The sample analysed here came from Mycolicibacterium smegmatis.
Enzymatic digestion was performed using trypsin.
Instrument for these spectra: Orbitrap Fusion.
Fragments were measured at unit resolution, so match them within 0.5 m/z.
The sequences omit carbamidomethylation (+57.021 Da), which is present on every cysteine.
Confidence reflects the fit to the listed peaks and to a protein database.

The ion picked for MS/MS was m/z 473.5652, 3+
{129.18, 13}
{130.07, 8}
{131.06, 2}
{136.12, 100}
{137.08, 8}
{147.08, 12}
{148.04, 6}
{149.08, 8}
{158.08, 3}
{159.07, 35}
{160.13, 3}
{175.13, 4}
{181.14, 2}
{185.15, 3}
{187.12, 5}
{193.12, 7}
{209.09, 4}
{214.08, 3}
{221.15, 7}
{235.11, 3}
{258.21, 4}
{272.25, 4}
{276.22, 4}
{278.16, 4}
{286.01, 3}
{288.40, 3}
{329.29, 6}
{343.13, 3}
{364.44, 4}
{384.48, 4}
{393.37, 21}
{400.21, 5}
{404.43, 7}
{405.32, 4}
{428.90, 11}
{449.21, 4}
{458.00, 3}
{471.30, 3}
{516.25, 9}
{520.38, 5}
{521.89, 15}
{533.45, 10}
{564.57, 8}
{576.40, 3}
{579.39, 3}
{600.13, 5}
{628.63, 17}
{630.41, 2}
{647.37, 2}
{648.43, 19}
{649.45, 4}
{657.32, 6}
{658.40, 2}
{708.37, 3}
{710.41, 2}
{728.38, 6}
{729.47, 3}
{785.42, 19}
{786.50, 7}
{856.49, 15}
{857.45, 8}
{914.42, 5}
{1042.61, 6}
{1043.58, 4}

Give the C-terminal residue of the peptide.
The residue is lysine (K).

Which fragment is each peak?
y1 +K at 147.08 | y3 +TR at 404.43 | y4 +E at 533.45 | y5 +D at 648.43 | y6 +H at 785.42 | y6 2+ at 393.37 | y7 +A at 856.49 | y7 2+ at 428.90 | y8 +W at 1042.61 | y8 2+ at 521.89 | y11 2+ +GGV at 628.63 | b2 +YG at 221.15 | b3 +G at 278.16 | y1-H2O at 129.18 | y4-NH3 at 516.25 | y5-H2O at 630.41 | a2 at 193.12 | imm. Y at 136.12 | imm. W at 159.07 | y5 M+1 at 649.45 | y6 M+1 at 786.50 | y7 M+1 at 857.45 | y8 M+1 at 1043.58

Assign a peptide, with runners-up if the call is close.
YGGVWAHDETRK (prob. 0.99)

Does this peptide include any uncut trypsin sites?
1 left uncut: after R11.

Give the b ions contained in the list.
b2 and b3.

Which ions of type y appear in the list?
y1, y3, y4, y5, y6, y7, y8 and y11.